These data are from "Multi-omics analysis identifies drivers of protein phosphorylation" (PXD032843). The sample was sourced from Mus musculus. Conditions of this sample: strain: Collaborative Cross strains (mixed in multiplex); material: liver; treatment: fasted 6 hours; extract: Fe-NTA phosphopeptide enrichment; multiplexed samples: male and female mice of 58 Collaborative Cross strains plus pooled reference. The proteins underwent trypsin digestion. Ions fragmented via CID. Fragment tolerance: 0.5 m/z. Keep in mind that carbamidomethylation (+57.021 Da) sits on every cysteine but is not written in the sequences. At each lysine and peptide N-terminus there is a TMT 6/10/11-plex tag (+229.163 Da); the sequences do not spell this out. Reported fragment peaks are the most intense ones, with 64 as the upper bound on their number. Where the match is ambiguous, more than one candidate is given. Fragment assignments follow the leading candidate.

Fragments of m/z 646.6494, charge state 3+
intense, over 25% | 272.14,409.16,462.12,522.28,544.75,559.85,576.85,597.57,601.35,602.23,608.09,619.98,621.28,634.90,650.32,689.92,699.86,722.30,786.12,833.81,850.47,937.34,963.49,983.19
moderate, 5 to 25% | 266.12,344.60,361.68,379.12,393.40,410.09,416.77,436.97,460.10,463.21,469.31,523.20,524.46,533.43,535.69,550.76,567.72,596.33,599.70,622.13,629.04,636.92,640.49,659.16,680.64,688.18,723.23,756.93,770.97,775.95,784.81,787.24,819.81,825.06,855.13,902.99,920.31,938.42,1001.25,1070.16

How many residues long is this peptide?
Peptide length = 14 residues.

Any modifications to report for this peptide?
Yes. On the peptide: phosphorylation on S2.

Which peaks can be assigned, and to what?
272.14 (y2 +PR), 409.16 (y3 +H), 522.28 (y4 +L), 621.28 (y5 +V), 722.30 (y6 +T), 361.68 (y6(2+)), 850.47 (y7 +Q), 937.34 (y8 +S), 469.31 (y8(2+)), 533.43 (y9(2+) +Q), 576.85 (y10(2+) +S), 689.92 (y12(2+) +PE), 786.12 (b4), 1001.25 (b6 +SQ), 544.75 (b7(2+) +S), 659.16 (b9(2+) +QT), 833.81 (b12(2+) +VLH), 462.12 (b2-98), 688.18 (b4-98), 559.85 (b8-98(2+)), 650.32 (b9-18(2+)), 699.86 (b10-18(2+)), 784.81 (b12-98(2+)), 410.09 (y3 M+1), 463.21 (b2-98 M+1), 523.20 (y4 M+1), 622.13 (y5 M+1), 723.23 (y6 M+1), 787.24 (b4 M+1), 938.42 (y8 M+1)

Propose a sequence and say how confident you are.
1. YS[Phospho]PESQSQTVLHPR (0.99)

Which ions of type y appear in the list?
y2, y3, y4, y5, y6, y7, y8, y9, y10 and y12.

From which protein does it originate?
Nuclear receptor corepressor 1 (Ncor1, Q60974), residues 2115 to 2128.

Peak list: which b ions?
b4, b6, b7, b9 and b12.